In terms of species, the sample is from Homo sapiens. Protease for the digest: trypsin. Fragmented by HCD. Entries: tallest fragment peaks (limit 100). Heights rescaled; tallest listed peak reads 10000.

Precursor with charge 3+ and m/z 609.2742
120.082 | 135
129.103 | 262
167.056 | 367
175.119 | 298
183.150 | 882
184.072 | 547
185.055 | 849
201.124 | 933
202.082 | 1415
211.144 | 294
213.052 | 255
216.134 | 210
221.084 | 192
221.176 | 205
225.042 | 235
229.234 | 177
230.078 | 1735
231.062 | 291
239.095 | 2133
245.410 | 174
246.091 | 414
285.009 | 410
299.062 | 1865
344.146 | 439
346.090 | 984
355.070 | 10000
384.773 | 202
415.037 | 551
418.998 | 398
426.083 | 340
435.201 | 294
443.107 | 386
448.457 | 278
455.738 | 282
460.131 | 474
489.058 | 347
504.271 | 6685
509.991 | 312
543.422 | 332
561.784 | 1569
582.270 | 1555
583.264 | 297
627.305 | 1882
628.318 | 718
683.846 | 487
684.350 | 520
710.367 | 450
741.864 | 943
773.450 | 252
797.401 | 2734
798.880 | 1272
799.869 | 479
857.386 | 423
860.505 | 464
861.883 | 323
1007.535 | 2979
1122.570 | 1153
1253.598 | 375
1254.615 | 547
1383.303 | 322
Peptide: NDDDIMDPISKFMER
How sure: 0.99
Chemical formula: C76H120N20O28S2
Calculated monoisotopic mass: 1824.8022 Da
Mass error: -0.8 ppm
Explained intensity: 54%
Measured neutral mass: 1824.801 Da
Peak assignments: y1 +R at 175.119; y3 +ME at 435.201; y4 +F at 582.270; y5 +K at 710.367; y6 +S at 797.401; y8 +PI at 1007.535; y8++ at 504.271; y9 +D at 1122.570; y9++ at 561.784; y10 +M at 1253.598; y10++ at 627.305; y11++ +I at 683.846; y13++ +DD at 798.880; b2 +ND at 230.078; b4 +DD at 460.131; b2-NH3 at 213.052; b4-NH3 at 443.107; a2 at 202.082; int. PI-CO at 183.150; int. IS at 201.124; int. PI at 211.144; int. SK at 216.134; int. DD at 231.062; int. DDI at 344.146; int. DDD at 346.090; immonium F at 120.082; y11++ 13C at 684.350